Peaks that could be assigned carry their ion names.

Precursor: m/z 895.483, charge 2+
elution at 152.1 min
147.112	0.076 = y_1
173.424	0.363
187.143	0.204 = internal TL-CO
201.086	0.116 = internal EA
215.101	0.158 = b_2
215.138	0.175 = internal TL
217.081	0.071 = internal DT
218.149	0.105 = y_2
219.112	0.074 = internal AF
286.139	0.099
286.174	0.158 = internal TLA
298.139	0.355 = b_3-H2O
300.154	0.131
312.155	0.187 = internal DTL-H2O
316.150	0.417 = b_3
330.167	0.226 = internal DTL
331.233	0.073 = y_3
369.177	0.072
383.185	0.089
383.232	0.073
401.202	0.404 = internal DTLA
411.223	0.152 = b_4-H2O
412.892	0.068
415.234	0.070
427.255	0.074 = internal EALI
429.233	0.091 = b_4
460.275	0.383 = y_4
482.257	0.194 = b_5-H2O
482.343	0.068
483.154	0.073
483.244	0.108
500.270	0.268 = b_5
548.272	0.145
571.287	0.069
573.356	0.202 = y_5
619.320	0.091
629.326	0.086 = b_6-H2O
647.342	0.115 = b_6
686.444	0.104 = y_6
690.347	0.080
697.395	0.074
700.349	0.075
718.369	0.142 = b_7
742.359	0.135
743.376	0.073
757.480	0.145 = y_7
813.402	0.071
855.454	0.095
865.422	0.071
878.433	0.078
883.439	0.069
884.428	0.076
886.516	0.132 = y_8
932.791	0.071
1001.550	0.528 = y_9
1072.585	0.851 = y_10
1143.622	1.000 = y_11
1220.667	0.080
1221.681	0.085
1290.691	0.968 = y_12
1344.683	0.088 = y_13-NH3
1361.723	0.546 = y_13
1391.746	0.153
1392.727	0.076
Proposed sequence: VDTLAFAADEALIELAK (99%)
Modified residues: none
Elemental formula: C81H132N18O27
Intensity explained: 75%
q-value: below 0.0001
Protein: adenosylhomocysteine nucleosidase (mtnN, C0CUP9)

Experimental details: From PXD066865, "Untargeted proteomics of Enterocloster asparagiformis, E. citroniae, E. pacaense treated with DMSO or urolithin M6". Proteolytic enzyme: trypsin. Spectra from Orbitrap Fusion.